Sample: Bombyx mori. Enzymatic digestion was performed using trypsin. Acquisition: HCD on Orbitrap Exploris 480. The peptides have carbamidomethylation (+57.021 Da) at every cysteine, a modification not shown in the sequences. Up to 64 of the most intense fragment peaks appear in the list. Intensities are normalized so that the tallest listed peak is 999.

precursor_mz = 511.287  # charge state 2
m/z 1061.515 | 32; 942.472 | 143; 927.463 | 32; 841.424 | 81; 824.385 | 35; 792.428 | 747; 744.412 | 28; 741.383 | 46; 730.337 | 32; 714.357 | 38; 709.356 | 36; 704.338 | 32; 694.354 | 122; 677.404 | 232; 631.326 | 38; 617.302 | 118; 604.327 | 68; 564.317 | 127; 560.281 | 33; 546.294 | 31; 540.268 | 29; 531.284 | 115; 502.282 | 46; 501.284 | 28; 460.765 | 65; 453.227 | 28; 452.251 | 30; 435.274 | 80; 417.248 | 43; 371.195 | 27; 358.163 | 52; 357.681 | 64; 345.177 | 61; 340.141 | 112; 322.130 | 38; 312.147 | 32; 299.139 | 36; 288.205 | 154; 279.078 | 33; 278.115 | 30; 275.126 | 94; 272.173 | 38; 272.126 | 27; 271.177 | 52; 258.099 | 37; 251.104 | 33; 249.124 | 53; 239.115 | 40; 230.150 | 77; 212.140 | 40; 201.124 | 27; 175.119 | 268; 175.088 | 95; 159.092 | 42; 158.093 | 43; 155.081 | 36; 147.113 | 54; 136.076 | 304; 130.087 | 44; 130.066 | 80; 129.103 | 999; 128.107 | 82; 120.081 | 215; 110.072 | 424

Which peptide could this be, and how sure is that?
{"TKDIEFIR": "99%"}

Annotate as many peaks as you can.
175.119	y1 +R
288.205	y2 +I
435.274	y3 +F
564.317	y4 +E
677.404	y5 +I
792.428	y6 +D
460.765	y7^2 +K
230.150	b2 +TK
345.177	b3 +D
158.093	y1-17
271.177	y2-17
452.251	y7-17^2
212.140	b2-18
502.282	precursor-18^2
358.163	internal DIE
120.081	immonium F

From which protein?
Trehalase (P32358), residues 231 to 238.